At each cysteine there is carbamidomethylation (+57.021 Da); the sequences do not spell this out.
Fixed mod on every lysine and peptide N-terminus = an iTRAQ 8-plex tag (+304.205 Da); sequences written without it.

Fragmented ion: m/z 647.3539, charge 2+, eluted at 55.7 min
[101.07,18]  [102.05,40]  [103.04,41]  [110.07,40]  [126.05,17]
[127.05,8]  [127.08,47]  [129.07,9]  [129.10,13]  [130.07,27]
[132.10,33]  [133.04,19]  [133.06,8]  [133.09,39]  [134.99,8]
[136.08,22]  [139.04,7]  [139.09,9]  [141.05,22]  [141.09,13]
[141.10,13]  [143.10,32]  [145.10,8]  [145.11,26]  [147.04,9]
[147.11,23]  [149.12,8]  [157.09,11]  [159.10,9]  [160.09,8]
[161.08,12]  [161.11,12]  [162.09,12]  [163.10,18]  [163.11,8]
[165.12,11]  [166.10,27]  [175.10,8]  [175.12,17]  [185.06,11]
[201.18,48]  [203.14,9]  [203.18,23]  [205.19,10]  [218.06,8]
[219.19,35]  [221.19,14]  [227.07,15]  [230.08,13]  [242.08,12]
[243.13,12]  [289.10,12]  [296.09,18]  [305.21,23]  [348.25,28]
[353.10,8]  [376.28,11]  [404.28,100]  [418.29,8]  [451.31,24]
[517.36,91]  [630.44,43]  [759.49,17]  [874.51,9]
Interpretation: VIIEDCGAL 0.99
Modified residues: only the fixed ones | Bonds covered: 7 of 8 | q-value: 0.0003 | Precursor neutral mass: 1292.693 Da | Order not fixed by the main ion series: C6-G7
Fragment assignments:
[101.07,18] [?]  [102.05,40] [Imm-E]  [103.04,41] [?]  [110.07,40] [?]  [126.05,17] [?]
[127.05,8] [?]  [127.08,47] [?]  [129.07,9] [?]  [129.10,13] [?]  [130.07,27] [?]
[132.10,33] [y1]  [133.04,19] [Imm-C(cam)]  [133.06,8] [?]  [133.09,39] [?]  [134.99,8] [?]
[136.08,22] [?]  [139.04,7] [?]  [139.09,9] [?]  [141.05,22] [?]  [141.09,13] [?]
[141.10,13] [?]  [143.10,32] [?]  [145.10,8] [?]  [145.11,26] [?]  [147.04,9] [?]
[147.11,23] [?]  [149.12,8] [?]  [157.09,11] [?]  [159.10,9] [?]  [160.09,8] [?]
[161.08,12] [?]  [161.11,12] [?]  [162.09,12] [?]  [163.10,18] [?]  [163.11,8] [?]
[165.12,11] [?]  [166.10,27] [?]  [175.10,8] [?]  [175.12,17] [?]  [185.06,11] [?]
[201.18,48] [?]  [203.14,9] [y2]  [203.18,23] [?]  [205.19,10] [?]  [218.06,8] [?]
[219.19,35] [?]  [221.19,14] [?]  [227.07,15] [?]  [230.08,13] [?]  [242.08,12] [?]
[243.13,12] [?]  [289.10,12] [int CGA]  [296.09,18] [?]  [305.21,23] [whole tag]  [348.25,28] [?]
[353.10,8] [?]  [376.28,11] [a1]  [404.28,100] [b1]  [418.29,8] [?]  [451.31,24] [?]
[517.36,91] [b2]  [630.44,43] [b3]  [759.49,17] [b4]  [874.51,9] [b5]

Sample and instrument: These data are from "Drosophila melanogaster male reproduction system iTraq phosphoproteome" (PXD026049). The origin of the sample is Drosophila melanogaster. The sample: material: male reproductive system (testis, accessory gland, ejaculatory duct, ejaculatory bulb); extract: TiO2 phosphopeptide enrichment; mixed conditions: Wolbachia wMel-infected and uninfected males, 3 replicates each. Proteins were digested with trypsin. Instrument: Q Exactive HF (fragmentation by HCD).